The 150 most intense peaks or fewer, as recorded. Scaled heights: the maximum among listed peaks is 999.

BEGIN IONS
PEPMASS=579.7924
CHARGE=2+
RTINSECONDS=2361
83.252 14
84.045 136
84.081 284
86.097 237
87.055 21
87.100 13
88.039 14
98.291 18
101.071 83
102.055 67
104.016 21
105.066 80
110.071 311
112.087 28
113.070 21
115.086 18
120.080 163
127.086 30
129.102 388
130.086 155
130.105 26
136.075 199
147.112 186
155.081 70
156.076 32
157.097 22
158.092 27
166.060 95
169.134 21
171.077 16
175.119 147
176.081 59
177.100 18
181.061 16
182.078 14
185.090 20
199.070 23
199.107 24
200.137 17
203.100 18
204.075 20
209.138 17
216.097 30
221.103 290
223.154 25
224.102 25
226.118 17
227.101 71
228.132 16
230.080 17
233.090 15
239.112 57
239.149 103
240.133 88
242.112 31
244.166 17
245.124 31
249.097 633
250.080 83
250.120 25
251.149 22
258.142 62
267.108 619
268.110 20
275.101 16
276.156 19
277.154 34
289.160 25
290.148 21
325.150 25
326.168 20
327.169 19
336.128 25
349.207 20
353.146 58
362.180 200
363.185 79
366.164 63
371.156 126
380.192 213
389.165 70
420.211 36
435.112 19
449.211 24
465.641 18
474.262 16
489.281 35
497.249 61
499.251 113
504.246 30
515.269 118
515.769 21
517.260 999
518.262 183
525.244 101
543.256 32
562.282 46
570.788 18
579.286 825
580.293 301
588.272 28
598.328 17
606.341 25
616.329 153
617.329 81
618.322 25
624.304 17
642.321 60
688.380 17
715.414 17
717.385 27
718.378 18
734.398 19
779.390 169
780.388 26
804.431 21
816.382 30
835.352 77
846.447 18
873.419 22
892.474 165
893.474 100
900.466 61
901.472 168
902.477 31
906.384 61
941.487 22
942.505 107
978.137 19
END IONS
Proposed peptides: {"EHLYVPGSEK": "very high, 99%"}
Chemical formula: C52H79N13O17; Backbone bonds with an ion: 8 of 9; Taxon: Mytilus edulis; Observed mass: 1157.570 Da
Assignments:
84.045: Imm-E-18
84.081: Imm-K-17
86.097: Imm-L/I
87.100: Imm-L/I+i
102.055: a1
110.071: Imm-H
127.086: int PG-28
129.102: y1-18
130.086: y1-17
130.105: y1-18+i
136.075: Imm-Y
147.112: y1
155.081: int PG
223.154: int HL-28
224.102: int PGS-18
239.112: a2
242.112: int PGS
249.097: b2-18
251.149: int HL
258.142: y2-18
267.108: b2
268.110: b2+i
276.156: y2
277.154: int LY
362.180: b3-18
363.185: b3-18+i
371.156: int PGSE
380.192: b3
420.211: y4
499.251: y5-18
515.269: y9(2+)
515.769: y9(2+)+i
517.260: y5
518.262: y5+i
525.244: b4-18
543.256: b4
570.788: p-18(2+)
616.329: y6
617.329: y6+i
624.304: b5-18
642.321: b5
779.390: y7
780.388: y7+i
892.474: y8
893.474: y8+i

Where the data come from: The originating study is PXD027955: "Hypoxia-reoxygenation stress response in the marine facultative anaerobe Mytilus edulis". Species: Mytilus edulis. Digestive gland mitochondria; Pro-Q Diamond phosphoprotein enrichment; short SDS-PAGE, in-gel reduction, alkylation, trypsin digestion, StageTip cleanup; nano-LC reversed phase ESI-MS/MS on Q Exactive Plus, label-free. Enzyme used for proteolysis: trypsin.